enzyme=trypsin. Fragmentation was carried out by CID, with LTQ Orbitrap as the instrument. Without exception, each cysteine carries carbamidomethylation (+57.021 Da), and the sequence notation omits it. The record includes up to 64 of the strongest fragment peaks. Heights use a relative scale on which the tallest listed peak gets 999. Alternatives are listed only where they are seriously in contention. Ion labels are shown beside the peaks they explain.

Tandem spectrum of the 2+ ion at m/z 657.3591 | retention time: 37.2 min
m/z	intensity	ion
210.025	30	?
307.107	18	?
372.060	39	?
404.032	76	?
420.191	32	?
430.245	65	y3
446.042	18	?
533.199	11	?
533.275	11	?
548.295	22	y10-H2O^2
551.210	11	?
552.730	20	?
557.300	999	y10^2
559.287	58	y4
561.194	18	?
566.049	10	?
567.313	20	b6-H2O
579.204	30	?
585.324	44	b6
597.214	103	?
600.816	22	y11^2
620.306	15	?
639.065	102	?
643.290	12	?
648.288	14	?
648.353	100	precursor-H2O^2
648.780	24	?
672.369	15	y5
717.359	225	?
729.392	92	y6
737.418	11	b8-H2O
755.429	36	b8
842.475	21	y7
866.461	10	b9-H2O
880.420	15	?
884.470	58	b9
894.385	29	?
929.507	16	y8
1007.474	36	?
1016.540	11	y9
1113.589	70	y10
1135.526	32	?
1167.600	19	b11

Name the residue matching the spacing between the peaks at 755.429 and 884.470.
Peak-to-peak difference 129.041; matches glutamate (E), residue mass 129.043.

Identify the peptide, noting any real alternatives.
1. LSPSSLGLEPWK: 0.99

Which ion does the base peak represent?
For m/z 557.300, the assignment is y10^2: the last 10 residues (PSSLGLEPWK), charge 2+.

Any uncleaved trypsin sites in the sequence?
None were missed.

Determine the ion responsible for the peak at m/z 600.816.
The peak at m/z 600.816 belongs to y11^2, i.e. the last 11 residues (SPSSLGLEPWK), charge 2+.

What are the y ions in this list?
y3, y4, y5, y6, y7, y8, y9, y10 and y11.